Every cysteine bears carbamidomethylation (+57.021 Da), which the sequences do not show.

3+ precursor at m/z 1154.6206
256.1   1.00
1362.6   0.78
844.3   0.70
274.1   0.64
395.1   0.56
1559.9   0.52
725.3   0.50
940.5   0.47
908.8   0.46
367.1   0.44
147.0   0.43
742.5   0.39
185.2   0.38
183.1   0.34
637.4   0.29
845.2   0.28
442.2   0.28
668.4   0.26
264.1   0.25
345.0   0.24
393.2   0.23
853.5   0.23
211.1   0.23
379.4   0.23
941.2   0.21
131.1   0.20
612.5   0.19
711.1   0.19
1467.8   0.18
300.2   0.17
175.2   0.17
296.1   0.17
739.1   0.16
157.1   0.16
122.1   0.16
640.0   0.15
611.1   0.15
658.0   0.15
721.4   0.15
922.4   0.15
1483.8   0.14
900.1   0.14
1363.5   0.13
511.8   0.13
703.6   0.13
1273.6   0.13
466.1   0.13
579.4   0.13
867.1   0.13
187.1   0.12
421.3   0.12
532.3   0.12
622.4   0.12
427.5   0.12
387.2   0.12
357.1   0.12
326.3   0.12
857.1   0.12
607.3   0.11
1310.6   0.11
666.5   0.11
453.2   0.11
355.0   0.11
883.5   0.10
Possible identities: {"DSAAPSPIPASDSLSADPVVTPLPLPLKPGEPGLR": "very likely, 90%"}
Modifications: none
Formula: C155H253N39O50
Theoretical neutral mass: 3460.8454 Da
Observed mass: 3460.840 Da
Residues whose order the peaks leave open: D1-A3, A4-I8, P9-D17, P18-T21, P22-L23, P24-L25, P26-L27, P29-L34
Peak identities: {"y(1)-H2O": 157.1, "y(1)": 175.2, "b(3)-H2O": 256.1, "b(3)": 274.1, "b(4) or y(3)": 345.0, "y(8)^2+": 427.5, "y(4) or b(5)": 442.2, "y(10)^2+": 532.3, "y(12)^2+": 637.4, "b(8)-H2O": 721.4, "y(7)": 725.3, "y(14)^2+": 742.5, "y(8)": 853.5, "y(27)^3+": 908.8, "y(18)^2+": 940.5, "y(12)": 1273.6, "y(27)^2+": 1362.6, "b(16) or y(29)^2+": 1467.8, "y(14)": 1483.8}

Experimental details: In terms of species, the sample is from Mus musculus. Recorded for this sample: material: foetal testis; time: embryonic day 16.5; genotype: Spocd1 HA-tagged (Spocd1HA/+); treatment: benzonase; extract: anti-HA immunoprecipitation. Digestion was done with trypsin. Instrument: Orbitrap Fusion Lumos, HCD. Fragment m/z values are accurate only to about 0.5.